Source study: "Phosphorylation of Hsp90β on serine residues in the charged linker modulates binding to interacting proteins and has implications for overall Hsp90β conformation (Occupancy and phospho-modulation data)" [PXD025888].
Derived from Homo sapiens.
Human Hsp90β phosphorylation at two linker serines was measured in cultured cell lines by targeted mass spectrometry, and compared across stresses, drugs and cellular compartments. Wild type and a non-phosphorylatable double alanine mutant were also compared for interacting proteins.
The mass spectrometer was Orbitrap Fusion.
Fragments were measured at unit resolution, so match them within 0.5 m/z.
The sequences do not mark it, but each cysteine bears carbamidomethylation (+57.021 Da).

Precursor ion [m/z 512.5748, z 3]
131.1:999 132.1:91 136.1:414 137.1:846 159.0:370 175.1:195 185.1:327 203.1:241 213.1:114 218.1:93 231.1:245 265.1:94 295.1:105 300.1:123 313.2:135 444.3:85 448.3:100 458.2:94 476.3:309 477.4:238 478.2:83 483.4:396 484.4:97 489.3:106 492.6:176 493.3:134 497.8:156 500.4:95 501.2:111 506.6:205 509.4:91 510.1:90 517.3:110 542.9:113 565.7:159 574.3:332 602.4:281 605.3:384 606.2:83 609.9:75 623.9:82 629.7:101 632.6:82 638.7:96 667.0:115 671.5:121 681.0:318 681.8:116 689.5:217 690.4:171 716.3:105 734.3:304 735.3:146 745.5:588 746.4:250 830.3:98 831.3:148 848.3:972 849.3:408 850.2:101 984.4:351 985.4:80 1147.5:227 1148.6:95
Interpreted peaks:
185.1  y1+ +R[Label:13C(6)15N(4)]
313.2  y2+ +Q
476.3  y3+ +Y
605.3  y4+ +E
734.3  y5+ +E
848.3  y6+ +N
984.4  y7+ +K[Label:13C(6)15N(2)]
492.6  y7++
1147.5  y8+ +Y
574.3  y8++
638.7  y9++ +E
689.5  y10++ +T
159.0  b2+ +SA
295.1  y2-H2O+
458.2  y3-H2O+
830.3  y6-H2O+
131.1  a2+
506.6  parent-H2O+++
136.1  Y immonium
606.2  y4+ isotope
735.3  y5+ isotope
849.3  y6+ isotope
985.4  y7+ isotope
1148.6  y8+ isotope
Peptide call: SATEYK[Label:13C(6)15N(2)]NEEYQR[Label:13C(6)15N(4)] (0.99)
Modifications: a heavy SILAC label on K6 and a heavy SILAC label on R12 | Molecular formula: C52[13C]12H96N12[15N]6O25 | Precursor error: +0.5 ppm | Share of listed intensity explained: 50% | Cleavages seen: 10 of 11 | Protein: YTH domain-containing protein 1 (YTHDC1, Q96MU7) | Species: Homo sapiens | Measured neutral mass: 1534.703 Da